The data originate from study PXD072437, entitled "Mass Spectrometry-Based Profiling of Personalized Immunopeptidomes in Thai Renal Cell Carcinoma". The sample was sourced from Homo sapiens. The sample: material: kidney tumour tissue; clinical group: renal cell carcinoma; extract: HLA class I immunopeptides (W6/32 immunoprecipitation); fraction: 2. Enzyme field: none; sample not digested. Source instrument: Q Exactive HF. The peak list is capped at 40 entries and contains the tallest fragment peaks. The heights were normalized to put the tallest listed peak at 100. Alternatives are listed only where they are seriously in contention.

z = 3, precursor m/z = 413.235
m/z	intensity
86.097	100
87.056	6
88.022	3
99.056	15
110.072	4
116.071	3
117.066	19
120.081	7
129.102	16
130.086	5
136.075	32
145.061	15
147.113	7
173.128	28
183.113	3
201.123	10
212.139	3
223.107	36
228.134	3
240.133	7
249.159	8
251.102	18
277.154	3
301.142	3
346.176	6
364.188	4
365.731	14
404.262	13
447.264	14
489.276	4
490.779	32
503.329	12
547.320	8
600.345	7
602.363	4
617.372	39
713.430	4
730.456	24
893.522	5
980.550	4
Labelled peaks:
- L/I immonium, 86.097
- y5, 617.372
- internal SY-CO, 223.107
- Y immonium, 136.075
- y8^2, 490.779
- internal SL-CO, 173.128
- y6, 730.456
- a2, 117.066
- internal SY, 251.102
- y1-H2O, 129.102
- b2, 145.061
- y7^2, 447.264
- y6^2, 365.731
- y3, 404.262
- y4, 503.329
- internal SL, 201.123
- internal YL-CO, 249.159
- y9^2, 547.320
- y5-NH3, 600.345
- b3-H2O, 240.133
- y1, 147.113
- internal LSY-H2O, 346.176
- N immonium, 87.056
- y7, 893.522
- y1-NH3, 130.086
- y6-NH3, 713.430
- internal LSY, 364.188
- y8, 980.550
- internal LN, 228.134
- internal YL, 277.154
- internal SL-H2O, 183.113
Candidate peptides:
* GSLSYLNVTRK, very high
PTMs: none | Elemental formula: C54H92N16O17 | Calculated mass: 1236.6826 Da | Source protein: Cathepsin D (CTSD, P07339) | Residues: 257-267 | Species: Homo sapiens